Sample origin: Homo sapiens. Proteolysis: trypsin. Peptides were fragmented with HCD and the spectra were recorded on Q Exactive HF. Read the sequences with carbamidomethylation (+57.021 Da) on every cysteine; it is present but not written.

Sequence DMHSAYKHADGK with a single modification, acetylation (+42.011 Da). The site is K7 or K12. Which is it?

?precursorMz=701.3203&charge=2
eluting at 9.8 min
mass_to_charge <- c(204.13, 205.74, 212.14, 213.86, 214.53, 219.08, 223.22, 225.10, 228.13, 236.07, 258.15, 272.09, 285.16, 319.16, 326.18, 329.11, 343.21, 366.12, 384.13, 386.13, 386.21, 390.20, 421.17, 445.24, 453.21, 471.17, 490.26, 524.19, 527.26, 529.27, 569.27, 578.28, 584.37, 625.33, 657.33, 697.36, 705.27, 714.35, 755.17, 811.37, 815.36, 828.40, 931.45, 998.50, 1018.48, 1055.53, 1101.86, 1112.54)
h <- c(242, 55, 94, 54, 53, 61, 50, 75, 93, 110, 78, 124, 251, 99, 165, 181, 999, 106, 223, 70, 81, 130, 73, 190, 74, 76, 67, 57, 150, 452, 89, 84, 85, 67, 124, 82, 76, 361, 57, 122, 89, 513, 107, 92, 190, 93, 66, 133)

With the modification at K7, the peptide reads DMHSAYK[+42.0106]HADGK. ion(s): y2 at 204.13, y4 at 390.20 and y5 at 527.26 | fits: K7 | does not fit: K12.

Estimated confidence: probable, 90%
What each peak is: 204.13 y2, 219.08 a2, 319.16 y3, 366.12 b3-H2O, 384.13 b3, 390.20 y4, 471.17 b4, 524.19 b5-H2O, 527.26 y5, 569.27 y10-H2O²⁺, 578.28 y10²⁺, 697.36 y6, 705.27 b6, 1018.48 y9